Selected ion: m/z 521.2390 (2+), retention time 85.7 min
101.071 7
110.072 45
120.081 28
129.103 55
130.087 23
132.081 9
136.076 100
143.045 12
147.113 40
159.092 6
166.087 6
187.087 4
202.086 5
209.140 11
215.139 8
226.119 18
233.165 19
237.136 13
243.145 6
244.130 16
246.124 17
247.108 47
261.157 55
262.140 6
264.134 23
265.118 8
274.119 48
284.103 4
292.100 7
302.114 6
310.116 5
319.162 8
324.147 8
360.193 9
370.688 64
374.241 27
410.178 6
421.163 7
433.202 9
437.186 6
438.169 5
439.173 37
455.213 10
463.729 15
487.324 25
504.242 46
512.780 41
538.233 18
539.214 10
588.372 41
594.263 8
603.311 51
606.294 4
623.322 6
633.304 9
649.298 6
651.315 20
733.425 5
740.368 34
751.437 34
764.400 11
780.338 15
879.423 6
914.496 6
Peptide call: DWHVANGDK
P(correct): 99%
PTMs: none; Elemental formula: C45H64N14O15; Error: -3.9 ppm; Specificity: one end was not made by the enzyme
Identified fragments: [(110.072, "H immonium"), (129.103, "y1-H2O"), (130.087, "y1-NH3"), (147.113, "y1"), (159.092, "W immonium"), (209.140, "internal HV-CO"), (237.136, "internal HV"), (244.130, "y2-H2O"), (262.140, "y2"), (274.119, "a2"), (284.103, "b2-H2O"), (302.114, "b2"), (319.162, "y3"), (324.147, "internal WH"), (370.688, "y7++"), (421.163, "b3-H2O"), (433.202, "y4"), (439.173, "b3"), (455.213, "y8-NH3++"), (463.729, "y8++"), (504.242, "y5"), (603.311, "y6"), (740.368, "y7"), (780.338, "b7")]

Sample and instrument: Sample conditions: organism: Gallus gallus; fraction: high-pH fraction 7. Digestion was done with trypsin. Instrument: Q Exactive, HCD.